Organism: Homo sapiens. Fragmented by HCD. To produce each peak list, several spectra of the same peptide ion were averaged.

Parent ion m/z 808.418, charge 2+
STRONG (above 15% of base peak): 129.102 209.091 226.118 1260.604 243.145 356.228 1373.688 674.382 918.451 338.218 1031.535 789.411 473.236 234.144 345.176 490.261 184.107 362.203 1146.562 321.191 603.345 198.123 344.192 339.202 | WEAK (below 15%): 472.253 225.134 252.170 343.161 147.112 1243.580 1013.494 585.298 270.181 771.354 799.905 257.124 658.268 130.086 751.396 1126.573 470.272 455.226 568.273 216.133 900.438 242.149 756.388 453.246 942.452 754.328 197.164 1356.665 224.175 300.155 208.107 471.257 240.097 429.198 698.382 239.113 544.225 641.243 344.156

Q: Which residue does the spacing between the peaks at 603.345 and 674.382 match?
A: A residue mass of 71.037, that of alanine (A), matches the observed gap of 71.037.

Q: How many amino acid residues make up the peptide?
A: 14 residues long.

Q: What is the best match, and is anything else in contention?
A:
1. NKLNDLEDALQQSK: confident, 99%

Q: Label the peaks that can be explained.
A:
y1-H2O	129.102
b2-NH3	226.118
y11	1260.604
b2	243.145
b3	356.228
y12	1373.688
y6	674.382
y8	918.451
b3-H2O	338.218
y9	1031.535
y7	789.411
y4-NH3	473.236
y2	234.144
y3-NH3	345.176
y4	490.261
y3	362.203
y10	1146.562
y5	603.345
y3-H2O	344.192
b3-NH3	339.202
y4-H2O	472.253
b2-H2O	225.134
LND internal	343.161
y1	147.112
y11-NH3	1243.580
b9	1013.494
b5	585.298
parent-NH3++	799.905
QQ internal	257.124
y1-NH3	130.086
y13++	751.396
b10	1126.573
b4	470.272
b5-NH3	568.273
y2-H2O	216.133
y8-H2O	900.438
LQ internal	242.149
b4-NH3	453.246
b8	942.452
y12-NH3	1356.665
DAL internal	300.155
KLND internal	471.257
LEDA internal	429.198
b6	698.382
QQS internal	344.156

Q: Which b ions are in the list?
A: b2, b3, b4, b5, b6, b8, b9 and b10.